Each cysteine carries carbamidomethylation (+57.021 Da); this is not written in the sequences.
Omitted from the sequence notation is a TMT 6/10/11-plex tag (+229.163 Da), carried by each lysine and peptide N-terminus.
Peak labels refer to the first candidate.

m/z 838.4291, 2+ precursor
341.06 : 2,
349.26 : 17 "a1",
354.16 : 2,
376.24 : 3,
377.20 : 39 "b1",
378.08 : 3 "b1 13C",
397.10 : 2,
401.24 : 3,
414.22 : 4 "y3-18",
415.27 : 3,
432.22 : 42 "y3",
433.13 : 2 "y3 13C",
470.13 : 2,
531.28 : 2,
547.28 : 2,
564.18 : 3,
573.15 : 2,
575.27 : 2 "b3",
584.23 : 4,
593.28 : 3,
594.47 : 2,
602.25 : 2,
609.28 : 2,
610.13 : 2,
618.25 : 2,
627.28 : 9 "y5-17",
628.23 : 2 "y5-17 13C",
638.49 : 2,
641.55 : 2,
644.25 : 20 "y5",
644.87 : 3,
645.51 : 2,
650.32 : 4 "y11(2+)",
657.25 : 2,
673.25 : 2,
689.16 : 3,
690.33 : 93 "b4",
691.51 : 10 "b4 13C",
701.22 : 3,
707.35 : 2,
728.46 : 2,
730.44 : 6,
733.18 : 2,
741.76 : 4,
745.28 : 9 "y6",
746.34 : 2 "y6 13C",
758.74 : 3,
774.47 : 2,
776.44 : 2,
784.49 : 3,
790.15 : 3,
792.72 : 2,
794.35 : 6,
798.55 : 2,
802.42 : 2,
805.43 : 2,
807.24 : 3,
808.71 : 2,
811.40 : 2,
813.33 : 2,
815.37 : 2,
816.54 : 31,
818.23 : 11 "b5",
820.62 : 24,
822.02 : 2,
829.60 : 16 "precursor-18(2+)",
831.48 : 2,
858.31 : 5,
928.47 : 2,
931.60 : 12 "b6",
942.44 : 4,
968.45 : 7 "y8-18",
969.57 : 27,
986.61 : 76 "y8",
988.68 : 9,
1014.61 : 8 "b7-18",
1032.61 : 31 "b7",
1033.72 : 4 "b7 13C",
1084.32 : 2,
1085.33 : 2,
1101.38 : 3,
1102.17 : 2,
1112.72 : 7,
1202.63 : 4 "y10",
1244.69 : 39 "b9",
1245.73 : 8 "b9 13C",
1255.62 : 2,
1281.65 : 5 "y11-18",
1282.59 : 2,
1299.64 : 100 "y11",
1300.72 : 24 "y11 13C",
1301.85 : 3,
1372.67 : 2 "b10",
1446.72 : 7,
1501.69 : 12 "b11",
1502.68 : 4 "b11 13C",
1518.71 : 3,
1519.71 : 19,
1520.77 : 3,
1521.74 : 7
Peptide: FPTDQLTPDQER [very high]
Calculated monoisotopic mass: 1674.8416 Da | Precursor mass error: +1.2 ppm | Matched intensity: 69% | Bonds covered: 10 of 11 | Source protein: Myeloperoxidase (MPO, P05164) | Protein positions: 237-248 | Measured neutral mass: 1674.844 Da | Order not fixed by the main ion series: P8-D9

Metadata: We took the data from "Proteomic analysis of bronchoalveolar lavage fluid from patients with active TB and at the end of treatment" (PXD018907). The sample was prepared from Homo sapiens. The protease used was trypsin. The instrument in this experiment was Orbitrap Fusion Lumos; ions were fragmented by CID. MS2 resolution: low (0.5 m/z tolerance).